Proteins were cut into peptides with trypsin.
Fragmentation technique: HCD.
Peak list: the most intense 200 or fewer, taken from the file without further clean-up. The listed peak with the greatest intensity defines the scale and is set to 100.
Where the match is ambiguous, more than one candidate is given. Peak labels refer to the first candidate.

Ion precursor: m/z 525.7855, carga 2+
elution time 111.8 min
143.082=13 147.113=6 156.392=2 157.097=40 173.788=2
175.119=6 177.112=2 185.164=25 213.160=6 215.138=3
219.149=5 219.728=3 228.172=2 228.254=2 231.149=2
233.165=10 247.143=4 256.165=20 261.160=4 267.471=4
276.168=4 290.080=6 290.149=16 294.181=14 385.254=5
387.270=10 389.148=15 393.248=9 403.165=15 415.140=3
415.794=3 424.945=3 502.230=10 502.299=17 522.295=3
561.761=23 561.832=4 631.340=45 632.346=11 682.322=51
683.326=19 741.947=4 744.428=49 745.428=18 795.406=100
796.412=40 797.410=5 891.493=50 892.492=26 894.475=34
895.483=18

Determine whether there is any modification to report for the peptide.
Yes, the peptide carries carbamylation on the N-terminus and carbamidomethylation on C4.

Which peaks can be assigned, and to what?
795.406 (y6) | 682.322 (y5) | 157.097 (b1) | 796.412 (y6 iso1) | 894.475 (y7) | 185.164 (internal VL-CO) | 256.165 (b2) | 683.326 (y5 iso1) | 895.483 (y7 iso1) | 403.165 (internal LC(cam)E) | 389.148 (internal C(cam)EV) | 294.181 (y2) | 502.230 (internal VLC(cam)E) | 393.248 (y3) | 290.080 (internal C(cam)E) | 147.113 (y1) | 213.160 (internal VL) | 219.149 (internal VF-CO) | 797.410 (y6 iso2) | 247.143 (internal VF) | 276.168 (y2-H2O) | 522.295 (y4) | 228.172 (a2)

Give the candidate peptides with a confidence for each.
1. (carb)-LVLC(cam)EVFK [near certain, 99%]

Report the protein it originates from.
Glutamine synthetase (GLUL, P15104), residues 96 to 103.

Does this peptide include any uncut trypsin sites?
Missed sites: 0.